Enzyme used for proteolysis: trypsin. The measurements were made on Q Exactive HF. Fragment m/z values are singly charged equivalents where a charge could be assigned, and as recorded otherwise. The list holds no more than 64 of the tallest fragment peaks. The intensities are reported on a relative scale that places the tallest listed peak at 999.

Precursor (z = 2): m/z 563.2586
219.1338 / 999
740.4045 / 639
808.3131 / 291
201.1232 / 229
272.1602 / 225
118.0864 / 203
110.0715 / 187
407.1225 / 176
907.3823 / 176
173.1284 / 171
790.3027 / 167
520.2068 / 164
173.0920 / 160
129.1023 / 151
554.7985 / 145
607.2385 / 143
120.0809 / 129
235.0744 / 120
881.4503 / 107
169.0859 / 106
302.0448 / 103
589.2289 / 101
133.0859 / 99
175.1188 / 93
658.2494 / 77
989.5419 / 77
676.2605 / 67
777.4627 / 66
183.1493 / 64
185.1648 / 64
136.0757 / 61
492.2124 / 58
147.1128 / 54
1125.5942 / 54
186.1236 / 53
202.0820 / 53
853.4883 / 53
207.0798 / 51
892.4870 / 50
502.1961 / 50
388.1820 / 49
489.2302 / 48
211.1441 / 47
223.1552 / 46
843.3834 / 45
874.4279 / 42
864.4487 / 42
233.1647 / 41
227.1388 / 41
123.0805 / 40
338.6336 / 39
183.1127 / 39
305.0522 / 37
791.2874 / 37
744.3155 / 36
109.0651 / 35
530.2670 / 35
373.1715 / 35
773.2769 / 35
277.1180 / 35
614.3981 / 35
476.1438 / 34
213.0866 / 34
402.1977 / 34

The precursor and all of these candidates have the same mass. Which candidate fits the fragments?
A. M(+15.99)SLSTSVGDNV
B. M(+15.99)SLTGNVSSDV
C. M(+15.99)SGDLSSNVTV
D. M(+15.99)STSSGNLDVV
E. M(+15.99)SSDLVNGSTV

C. Count of matched b and y ions: 2 for A, 2 for B, 8 for C, 2 for D and 4 for E.

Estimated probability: 99%
Annotated peaks:
118.0864  y(1)
201.1232  y(2)-H2O
202.0820  int SN
207.0798  a(2)
219.1338  y(2)
235.0744  b(2)
373.1715  int SGDL
388.1820  int SSNV
402.1977  int LSSN
407.1225  b(4)
492.2124  a(5)
502.1961  b(5)-H2O
520.2068  b(5)
589.2289  b(6)-H2O
607.2385  b(6)
676.2605  b(7)-H2O
744.3155  b(8)-CH4SO
790.3027  b(8)-H2O
791.2874  b(8)-NH3
808.3131  b(8)
843.3834  b(9)-CH4SO
907.3823  b(9)